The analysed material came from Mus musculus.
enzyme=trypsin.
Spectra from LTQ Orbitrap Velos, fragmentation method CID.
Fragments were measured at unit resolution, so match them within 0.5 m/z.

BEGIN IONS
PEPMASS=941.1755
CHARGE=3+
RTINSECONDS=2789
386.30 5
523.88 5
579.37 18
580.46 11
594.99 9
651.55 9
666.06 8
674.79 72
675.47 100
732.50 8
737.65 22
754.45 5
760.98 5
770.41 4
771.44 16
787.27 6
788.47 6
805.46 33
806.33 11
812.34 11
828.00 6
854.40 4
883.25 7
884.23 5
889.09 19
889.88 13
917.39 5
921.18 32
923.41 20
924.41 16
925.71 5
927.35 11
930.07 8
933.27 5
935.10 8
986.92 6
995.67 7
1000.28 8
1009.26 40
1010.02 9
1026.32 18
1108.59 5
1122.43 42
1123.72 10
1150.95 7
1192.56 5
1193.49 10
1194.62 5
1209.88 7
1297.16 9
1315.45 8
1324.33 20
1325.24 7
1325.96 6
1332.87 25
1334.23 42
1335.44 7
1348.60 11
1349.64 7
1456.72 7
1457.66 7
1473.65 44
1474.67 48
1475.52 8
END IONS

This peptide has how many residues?
Its length is 22 residues.

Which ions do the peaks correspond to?
579.37  y5
805.46  y7
674.79  y10(2+)
732.50  y11(2+)
760.98  y12(2+)
1026.32  y18(2+)
386.30  b1
771.44  b4
523.88  b7(2+)
594.99  b9(2+)
651.55  b10(2+)
1473.65  b12
737.65  b12(2+)
1009.26  b15(2+)
1122.43  b17(2+)
1324.33  b21(2+)
917.39  y8-NH3
754.45  b4-NH3
1456.72  b12-NH3
1315.45  b21-H2O(2+)
806.33  y7 M+1
1457.66  b12-NH3 M+1
1474.67  b12 M+1

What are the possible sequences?
(tmt)-RQQEGFAAALGDGK(tmt)EPEGIFSR, 99%

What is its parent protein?
Large ribosomal subunit protein bL20m (Mrpl20, Q9CQL4), residues 123 to 144.

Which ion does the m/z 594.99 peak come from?
The peak at m/z 594.99 is assigned to b9(2+), which represents the first 9 residues (RQQEGFAAA), charge 2+.

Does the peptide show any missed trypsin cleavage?
2 altogether: after R1 and K14.

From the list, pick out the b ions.
b1, b4, b7, b9, b10, b12, b15, b17 and b21.